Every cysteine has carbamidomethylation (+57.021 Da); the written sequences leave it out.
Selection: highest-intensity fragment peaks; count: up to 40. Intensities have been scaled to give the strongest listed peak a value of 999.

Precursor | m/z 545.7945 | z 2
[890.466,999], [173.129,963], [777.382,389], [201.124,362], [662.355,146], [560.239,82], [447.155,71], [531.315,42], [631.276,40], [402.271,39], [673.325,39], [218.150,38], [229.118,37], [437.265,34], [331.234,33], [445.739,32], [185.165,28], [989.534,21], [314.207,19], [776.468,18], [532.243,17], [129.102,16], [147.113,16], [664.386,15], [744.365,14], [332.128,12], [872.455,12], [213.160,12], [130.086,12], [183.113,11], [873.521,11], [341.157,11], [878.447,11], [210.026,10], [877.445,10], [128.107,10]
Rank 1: TVIDMEAIAK (confidence 99%)
PTMs: none
Calculated mass: 1089.5740 Da
Precursor error: +0.4 ppm
Matched intensity: 91%
Backbone bonds with an ion: 9 of 9
Source protein: Large ribosomal subunit protein bL32 (rpmF, Q3ZYG8)
Position in protein: 53-62
Protein's organism: Dehalococcoides mccartyi
Observed mass: 1089.574 Da
Residues the ladder does not order: none
What each peak is: {"y1-H2O+": 129.102, "y1-NH3+": 130.086, "y1+": 147.113, "a2+": 173.129, "b2-H2O+": 183.113, "internal VI-CO": 185.165, "b2+": 201.124, "internal VI": 213.160, "y2+": 218.150, "internal ID": 229.118, "b3+": 314.207, "y3+": 331.234, "internal MEA": 332.128, "y4+": 402.271, "y8++": 445.739, "internal DMEA": 447.155, "y5+": 531.315, "y6+": 662.355, "y7+": 777.382, "y8-H2O+": 872.455, "y8+": 890.466, "y9+": 989.534}

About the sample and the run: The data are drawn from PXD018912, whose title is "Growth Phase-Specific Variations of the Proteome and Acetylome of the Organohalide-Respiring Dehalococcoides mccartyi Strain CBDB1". Sample species: Dehalococcoides mccartyi CBDB1. The study examines how the proteome and the lysine acetylome of the organohalide-respiring bacterium Dehalococcoides mccartyi strain CBDB1 change across growth phases when it grows on 1,2,3-trichlorobenzene. Triplicate cultures were harvested in exponential and stationary phase. A second experiment also covered the inoculum and a control culture without electron acceptor, alongside transcript quantification of reductive dehalogenase genes. Sample conditions: strain: CBDB1; material: cells; medium: carbonate-buffered synthetic medium with acetate, hydrogen and 1,2,3-trichlorobenzene. The digest was prepared with trypsin.